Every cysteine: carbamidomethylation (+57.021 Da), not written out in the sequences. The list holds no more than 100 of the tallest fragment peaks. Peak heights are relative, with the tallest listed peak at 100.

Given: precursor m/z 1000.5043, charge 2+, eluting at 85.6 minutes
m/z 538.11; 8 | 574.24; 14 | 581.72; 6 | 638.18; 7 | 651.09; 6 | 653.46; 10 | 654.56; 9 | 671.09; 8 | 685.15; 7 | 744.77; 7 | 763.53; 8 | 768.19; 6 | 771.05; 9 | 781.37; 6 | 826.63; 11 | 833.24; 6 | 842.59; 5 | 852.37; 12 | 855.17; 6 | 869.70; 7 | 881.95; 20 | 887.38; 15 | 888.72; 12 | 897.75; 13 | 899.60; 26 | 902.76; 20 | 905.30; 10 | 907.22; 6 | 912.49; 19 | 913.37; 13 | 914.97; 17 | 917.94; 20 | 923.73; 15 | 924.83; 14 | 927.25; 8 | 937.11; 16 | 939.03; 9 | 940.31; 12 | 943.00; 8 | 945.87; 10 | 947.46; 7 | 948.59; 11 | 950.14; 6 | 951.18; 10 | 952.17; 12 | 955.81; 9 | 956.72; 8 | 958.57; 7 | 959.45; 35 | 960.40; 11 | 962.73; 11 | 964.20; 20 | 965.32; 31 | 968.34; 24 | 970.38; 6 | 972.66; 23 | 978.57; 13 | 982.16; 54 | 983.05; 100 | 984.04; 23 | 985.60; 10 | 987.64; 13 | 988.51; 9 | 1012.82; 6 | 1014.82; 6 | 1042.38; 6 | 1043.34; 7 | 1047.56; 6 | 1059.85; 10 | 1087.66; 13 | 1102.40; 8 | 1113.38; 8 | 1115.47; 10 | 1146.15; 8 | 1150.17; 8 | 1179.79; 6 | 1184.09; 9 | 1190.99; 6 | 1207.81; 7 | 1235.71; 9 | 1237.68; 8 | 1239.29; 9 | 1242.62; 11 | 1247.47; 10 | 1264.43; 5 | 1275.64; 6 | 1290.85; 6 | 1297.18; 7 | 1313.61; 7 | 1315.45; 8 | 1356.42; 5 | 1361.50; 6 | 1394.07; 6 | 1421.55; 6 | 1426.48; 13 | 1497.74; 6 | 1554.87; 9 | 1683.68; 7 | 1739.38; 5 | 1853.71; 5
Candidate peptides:
- GFAYVEFVEAEAIQEAVK - fairly high
Formula: C93H138N20O29; Calculated mass: 1998.9939 Da; Cleavages seen: 10 of 17; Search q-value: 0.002; Precursor neutral mass: 1998.994 Da
Marked peaks: {"574.24": "y5", "887.38": "y8", "958.57": "y9", "781.37": "y14 2+", "538.11": "b5", "913.37": "b8", "1042.38": "b9", "1113.38": "b10", "1242.62": "b11", "1313.61": "b12", "1426.48": "b13", "1683.68": "b15", "1853.71": "b17"}

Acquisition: Protein digestion was performed with trypsin. MS2 fragmentation method: CID. MS2 resolution: low (0.5 m/z tolerance).